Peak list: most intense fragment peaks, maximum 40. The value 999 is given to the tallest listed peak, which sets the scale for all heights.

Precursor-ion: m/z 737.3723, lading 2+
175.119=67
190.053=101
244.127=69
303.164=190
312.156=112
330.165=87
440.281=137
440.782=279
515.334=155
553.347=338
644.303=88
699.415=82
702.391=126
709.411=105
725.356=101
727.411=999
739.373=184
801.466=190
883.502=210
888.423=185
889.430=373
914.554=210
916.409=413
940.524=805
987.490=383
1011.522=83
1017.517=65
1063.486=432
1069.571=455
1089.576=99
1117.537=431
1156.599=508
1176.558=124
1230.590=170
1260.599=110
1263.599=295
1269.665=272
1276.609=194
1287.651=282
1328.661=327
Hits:
- LPSLFGTNPEDQR	0.90
Mods: none | Bonds covered: 6 of 12 | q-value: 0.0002 | From protein: H(+)-exporting diphosphatase (BN1205_003120, B6KH90) | Taxon: Toxoplasma gondii | Order taken from the database: L1-P2, G6-N8, P9-Q12
Fragment assignments:
y1 175.119
y5 644.303
y8 916.409
y9 1063.486
y10 1176.558
y11 1263.599

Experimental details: Species listed for the study: Homo sapiens and Toxoplasma gondii RH. The sample: strain: RH AP2XII-1 mAID / AP2XI-2 mAID; material: infected human foreskin fibroblast cells; genotype: AP2XII-1 and AP2XI-2 conditional double knockdown (auxin-inducible degron); treatment: indole-3-acetic acid (AP2 depletion); time: 48 h; medium: DMEM with 10% fetal bovine serum. Digest: trypsin. Acquisition instrument: Q Exactive HF.